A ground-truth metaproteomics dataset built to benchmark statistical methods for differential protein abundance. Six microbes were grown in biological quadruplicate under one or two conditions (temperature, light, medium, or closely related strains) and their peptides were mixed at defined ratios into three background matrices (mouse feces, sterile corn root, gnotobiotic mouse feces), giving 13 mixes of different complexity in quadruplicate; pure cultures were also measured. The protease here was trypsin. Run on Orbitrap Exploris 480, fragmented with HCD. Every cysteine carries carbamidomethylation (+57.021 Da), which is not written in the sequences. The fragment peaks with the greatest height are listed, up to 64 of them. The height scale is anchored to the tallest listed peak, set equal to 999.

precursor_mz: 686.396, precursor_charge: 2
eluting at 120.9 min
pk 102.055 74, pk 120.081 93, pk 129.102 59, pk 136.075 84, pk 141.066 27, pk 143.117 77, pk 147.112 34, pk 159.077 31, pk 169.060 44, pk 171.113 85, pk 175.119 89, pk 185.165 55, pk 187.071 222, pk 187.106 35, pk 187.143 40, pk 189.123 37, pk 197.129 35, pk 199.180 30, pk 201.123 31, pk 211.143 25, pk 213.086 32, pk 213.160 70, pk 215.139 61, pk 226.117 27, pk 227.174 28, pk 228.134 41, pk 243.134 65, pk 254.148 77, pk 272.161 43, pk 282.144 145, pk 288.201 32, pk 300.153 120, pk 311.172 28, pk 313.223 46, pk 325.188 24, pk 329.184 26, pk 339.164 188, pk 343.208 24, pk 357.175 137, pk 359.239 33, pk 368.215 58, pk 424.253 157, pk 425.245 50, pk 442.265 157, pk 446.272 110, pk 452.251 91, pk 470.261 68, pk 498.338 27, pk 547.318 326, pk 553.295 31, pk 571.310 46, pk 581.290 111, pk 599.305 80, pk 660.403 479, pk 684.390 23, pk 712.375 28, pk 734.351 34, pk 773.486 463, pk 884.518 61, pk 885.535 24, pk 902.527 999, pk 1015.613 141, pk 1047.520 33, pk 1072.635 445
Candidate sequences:
1. EGLGIEILTSALR, 99%
Molecular formula: C60H106N16O20 | Monoisotopic mass: 1370.7769 Da | Explained intensity: 80% | Bond coverage: 11 of 12 | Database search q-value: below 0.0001 | Measured neutral mass: 1370.777 Da | Order not fixed by the main ion series: E1-G2
Fragment matches:
* 175.12 = y1
* 288.20 = y2
* 359.24 = y3
* 446.27 = y4
* 547.32 = y5
* 660.40 = y6
* 773.49 = y7
* 902.53 = y8
* 1015.61 = y9
* 1072.64 = y10
* 187.07 = b2
* 300.15 = b3
* 357.18 = b4
* 470.26 = b5
* 599.31 = b6
* 884.52 = y8-H2O
* 169.06 = b2-H2O
* 282.14 = b3-H2O
* 339.16 = b4-H2O
* 452.25 = b5-H2O
* 581.29 = b6-H2O
* 102.06 = a1
* 159.08 = a2
* 272.16 = a3
* 329.18 = a4
* 442.27 = a5
* 571.31 = a6
* 143.12 = GL-CO internal
* 171.11 = GL internal
* 187.14 = LT-CO internal
* 197.13 = LT-H2O internal
* 199.18 = IL-CO internal
* 215.14 = LT internal
* 227.17 = IL internal
* 228.13 = GLG internal
* 243.13 = IE internal